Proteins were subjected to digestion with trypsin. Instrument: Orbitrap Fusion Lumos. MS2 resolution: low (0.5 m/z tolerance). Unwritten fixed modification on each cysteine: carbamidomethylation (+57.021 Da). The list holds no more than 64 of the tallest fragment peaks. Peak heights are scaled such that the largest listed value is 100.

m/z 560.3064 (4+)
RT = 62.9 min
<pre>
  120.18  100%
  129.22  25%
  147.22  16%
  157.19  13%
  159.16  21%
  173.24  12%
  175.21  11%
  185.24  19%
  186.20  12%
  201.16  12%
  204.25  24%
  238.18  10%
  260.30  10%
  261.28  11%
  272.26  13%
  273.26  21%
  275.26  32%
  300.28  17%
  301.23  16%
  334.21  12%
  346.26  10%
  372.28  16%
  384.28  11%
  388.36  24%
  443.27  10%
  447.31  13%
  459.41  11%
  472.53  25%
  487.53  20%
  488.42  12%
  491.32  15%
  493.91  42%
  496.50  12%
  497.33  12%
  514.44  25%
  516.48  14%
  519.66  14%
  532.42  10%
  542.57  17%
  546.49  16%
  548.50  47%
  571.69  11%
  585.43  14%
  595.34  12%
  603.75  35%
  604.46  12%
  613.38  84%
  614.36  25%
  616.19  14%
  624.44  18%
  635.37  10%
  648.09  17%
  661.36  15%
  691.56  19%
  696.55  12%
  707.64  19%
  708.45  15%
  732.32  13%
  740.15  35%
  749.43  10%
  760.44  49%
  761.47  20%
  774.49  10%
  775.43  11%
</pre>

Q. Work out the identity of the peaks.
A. 120.18 (imm(F)), 613.38 (b6), 760.44 (b7), 548.50 (y11++), 493.91 (y15+++), 740.15 (y15++), 275.26 (y3), 129.22 (y1-H2O), 614.36 (b6 13C), 514.44 (b5), 204.25 (y2), 388.36 (y4), 487.53 (y5), 761.47 (b7 13C), 691.56 (y14++), 624.44 (y6), 648.09 (y13++), 147.22 (y1), 443.27 (b4)

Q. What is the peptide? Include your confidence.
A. KLNSAVFPSAQGGPLM[+15.9949]HVIAGK, very high, 99%

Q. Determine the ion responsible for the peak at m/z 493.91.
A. The peak at m/z 493.91 comes from y15+++, that is, the last 15 residues (PSAQGGPLMHVIAGK), charge 3+.

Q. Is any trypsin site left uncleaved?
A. Yes; the enzyme missed 1, after K1.

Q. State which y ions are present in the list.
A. y1, y2, y3, y4, y5, y6, y11, y13, y14 and y15.